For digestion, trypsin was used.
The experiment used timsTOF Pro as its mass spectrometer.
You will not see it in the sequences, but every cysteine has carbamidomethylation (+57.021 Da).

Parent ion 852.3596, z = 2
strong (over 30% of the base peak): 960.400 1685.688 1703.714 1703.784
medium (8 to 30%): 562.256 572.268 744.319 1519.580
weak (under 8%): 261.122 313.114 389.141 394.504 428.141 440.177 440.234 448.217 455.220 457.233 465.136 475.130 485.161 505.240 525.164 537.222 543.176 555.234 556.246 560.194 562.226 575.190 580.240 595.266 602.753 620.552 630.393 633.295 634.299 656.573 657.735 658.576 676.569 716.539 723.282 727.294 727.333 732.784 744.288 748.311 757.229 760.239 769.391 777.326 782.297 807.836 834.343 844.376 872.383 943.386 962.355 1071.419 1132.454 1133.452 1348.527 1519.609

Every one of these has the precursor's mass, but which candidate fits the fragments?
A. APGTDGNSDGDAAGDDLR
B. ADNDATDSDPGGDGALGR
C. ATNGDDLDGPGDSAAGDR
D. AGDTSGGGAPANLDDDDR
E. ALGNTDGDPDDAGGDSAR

E fits best. The counts of b and y ions that match are 0 for A, 0 for B, 1 for C, 1 for D and 13 for E.

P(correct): 99%
Fragment matches: [(448.217, "y4"), (457.233, "b5"), (505.240, "y5"), (555.234, "b6-NH3"), (562.256, "y6"), (572.268, "b6"), (633.295, "y7"), (723.282, "y15-NH3 2+"), (727.294, "b8-NH3"), (744.319, "b8"), (748.311, "y8"), (807.836, "y17-H2O 2+"), (943.386, "y10-NH3"), (960.400, "y10"), (1071.419, "b11"), (1132.454, "y12"), (1133.452, "y12 13C"), (1348.527, "y14"), (1519.580, "y16"), (1703.714, "precursor")]